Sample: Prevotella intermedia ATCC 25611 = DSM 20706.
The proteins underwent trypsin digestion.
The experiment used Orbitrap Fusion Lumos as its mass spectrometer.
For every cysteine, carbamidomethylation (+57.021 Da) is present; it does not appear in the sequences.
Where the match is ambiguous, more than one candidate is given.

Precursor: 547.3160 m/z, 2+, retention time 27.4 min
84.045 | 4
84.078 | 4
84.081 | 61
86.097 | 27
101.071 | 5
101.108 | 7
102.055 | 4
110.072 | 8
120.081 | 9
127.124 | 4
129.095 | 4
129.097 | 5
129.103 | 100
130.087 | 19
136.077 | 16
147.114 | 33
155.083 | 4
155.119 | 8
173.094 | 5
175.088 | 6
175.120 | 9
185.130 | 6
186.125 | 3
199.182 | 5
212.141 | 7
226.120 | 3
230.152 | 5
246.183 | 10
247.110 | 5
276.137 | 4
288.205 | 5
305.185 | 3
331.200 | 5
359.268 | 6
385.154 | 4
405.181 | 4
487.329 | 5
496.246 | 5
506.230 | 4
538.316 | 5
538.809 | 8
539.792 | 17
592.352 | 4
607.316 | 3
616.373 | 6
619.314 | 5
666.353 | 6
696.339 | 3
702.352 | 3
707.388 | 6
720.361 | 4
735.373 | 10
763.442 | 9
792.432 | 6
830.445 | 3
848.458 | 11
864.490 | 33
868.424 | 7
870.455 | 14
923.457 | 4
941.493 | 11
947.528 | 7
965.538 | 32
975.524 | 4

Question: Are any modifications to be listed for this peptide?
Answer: None to report.

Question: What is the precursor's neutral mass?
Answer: 1092.617 Da. Working: subtract the proton mass 1.00728 from the m/z, then multiply by 2.

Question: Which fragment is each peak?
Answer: 129.103 = y1-18; 84.081 = immonium K-17; 147.114 = y1; 864.490 = y7; 965.538 = y8; 86.097 = immonium L/I; 130.087 = y1-17; 848.458 = b7; 246.183 = y2; 735.373 = b6; 120.081 = immonium F; 763.442 = y6; 538.809 = prec-17^2; 947.528 = b8; 101.108 = a1; 212.141 = b2-18; 616.373 = y5; 359.268 = y3; 487.329 = y4; 101.071 = immonium Q; 230.152 = b2; 538.316 = prec-18^2; 331.200 = b3; 84.045 = immonium E-18; 506.230 = internal-TFEQ; 405.181 = internal-FEQ; 102.055 = immonium E; 830.445 = b7-18; 607.316 = b5

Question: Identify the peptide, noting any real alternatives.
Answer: KTTFEQLVK [0.99]

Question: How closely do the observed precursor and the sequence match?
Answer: Calc. m/z 547.3162, error -0.4 ppm.

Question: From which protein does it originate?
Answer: GDP-mannose 4,6-dehydratase (gmd, A0A0H5B1J6), residues 332 to 340.